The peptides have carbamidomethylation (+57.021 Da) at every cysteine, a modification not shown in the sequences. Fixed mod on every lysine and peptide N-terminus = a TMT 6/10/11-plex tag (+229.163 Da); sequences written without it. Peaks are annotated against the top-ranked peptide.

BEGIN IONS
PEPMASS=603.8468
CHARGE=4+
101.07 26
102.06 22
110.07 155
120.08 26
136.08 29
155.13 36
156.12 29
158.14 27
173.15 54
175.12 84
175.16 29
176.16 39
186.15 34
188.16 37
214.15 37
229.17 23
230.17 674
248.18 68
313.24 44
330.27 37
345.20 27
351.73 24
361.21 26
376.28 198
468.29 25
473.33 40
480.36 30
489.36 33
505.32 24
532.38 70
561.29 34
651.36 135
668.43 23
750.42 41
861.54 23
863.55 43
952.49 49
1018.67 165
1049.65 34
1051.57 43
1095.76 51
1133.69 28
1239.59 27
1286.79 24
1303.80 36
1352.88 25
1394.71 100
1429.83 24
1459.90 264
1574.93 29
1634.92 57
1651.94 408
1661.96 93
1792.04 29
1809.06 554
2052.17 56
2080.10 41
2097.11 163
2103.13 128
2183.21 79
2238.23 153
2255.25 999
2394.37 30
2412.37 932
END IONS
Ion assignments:
* 376.28 = y1 +K
* 505.32 = y2 +E
* 1018.67 = y5 +GKV
* 1133.69 = y6 +D
* 2052.17 = y12
* 361.21 = b1 +M
* 561.29 = b3 +AE
* 1394.71 = b8
* 2412.37 = precursor
* 102.06 = Imm-E
* 230.17 = cleaved tag
Best candidate: MAEMKTEDGKVEK
Confidence in the match: 0.90
Modified residues: only the fixed ones
Chemical formula: C93[13C]16H186N20[15N]4O31S2
Calculated mass: 2411.3575 Da
Intensity explained: 33%
Bond coverage: 6 of 12
Source protein: Vacuolar protein sorting-associated protein 26A (VPS26A, O75436)
Residues: 26-38
Observed mass: 2411.358 Da
Residues whose order the peaks leave open: A2-E3, M4-E7, G9-V11

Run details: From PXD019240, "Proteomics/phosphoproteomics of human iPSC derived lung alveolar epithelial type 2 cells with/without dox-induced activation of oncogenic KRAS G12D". Organism: Homo sapiens. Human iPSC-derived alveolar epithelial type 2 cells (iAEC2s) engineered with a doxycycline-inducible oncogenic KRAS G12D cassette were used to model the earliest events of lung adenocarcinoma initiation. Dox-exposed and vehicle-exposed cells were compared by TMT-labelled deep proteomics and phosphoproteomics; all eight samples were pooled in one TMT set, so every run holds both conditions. Recorded for this sample: strain: iPSC line with NKX2-1 GFP and SFTPC tdTomato reporters; material: iPSC-derived alveolar epithelial type 2 cells; genotype: doxycycline-inducible KRAS G12D in AAVS1; extract: whole proteome; tmt mix: doxycycline vs vehicle. Digestion of the proteins employed trypsin. The instrument in this experiment was Q Exactive HF-X. Processing: isotope clusters collapsed and converted to charge 1; other peaks left as measured.